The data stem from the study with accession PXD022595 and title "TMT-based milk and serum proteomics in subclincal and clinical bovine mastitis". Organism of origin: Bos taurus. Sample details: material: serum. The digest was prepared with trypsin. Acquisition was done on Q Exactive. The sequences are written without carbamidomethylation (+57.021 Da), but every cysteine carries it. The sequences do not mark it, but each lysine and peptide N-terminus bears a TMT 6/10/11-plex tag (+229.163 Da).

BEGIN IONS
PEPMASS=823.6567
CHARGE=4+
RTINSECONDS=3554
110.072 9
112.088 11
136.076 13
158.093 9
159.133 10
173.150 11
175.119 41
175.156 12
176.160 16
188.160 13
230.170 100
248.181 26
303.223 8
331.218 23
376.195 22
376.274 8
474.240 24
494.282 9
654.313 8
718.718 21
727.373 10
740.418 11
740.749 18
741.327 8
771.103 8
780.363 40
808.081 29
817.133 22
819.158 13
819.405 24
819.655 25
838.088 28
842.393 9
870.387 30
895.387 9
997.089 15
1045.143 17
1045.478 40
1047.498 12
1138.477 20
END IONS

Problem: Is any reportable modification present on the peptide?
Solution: No, none.

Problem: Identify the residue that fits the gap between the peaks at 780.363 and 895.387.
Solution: Subtraction gives 115.024, which matches the residue mass of aspartate (D) (115.027).

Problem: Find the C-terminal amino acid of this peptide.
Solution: Arginine, i.e. R.

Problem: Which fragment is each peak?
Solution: {"imm(R-NH3)": 112.088, "imm(Y)": 136.076, "y1-NH3": 158.093, "y1": 175.119, "whole tag": 230.170, "a1": 303.223, "b1": 331.218, "y3": 376.195, "b2": 494.282, "b3": 654.313, "b12+++": 718.718, "b8++": 727.373, "y6": 780.363, "y16+++": 808.081, "parent-H2O++++": 819.158, "parent-NH3++++": 819.405, "parent-NH3++++ 13C": 819.655, "b15+++": 838.088, "a5": 842.393, "b5": 870.387, "y7": 895.387, "y9": 1138.477}

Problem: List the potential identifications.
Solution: TYCSEPEKVEKDNEDFQESNR
Confidence: 99%

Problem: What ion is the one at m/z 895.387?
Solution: m/z 895.387 represents y7, namely the last 7 residues (DFQESNR), charge 1+.

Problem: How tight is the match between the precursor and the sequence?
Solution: The calculated m/z comes out at 823.6565, for an error of +0.2 ppm.

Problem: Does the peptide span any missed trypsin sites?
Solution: n = 2; after K8 and K11.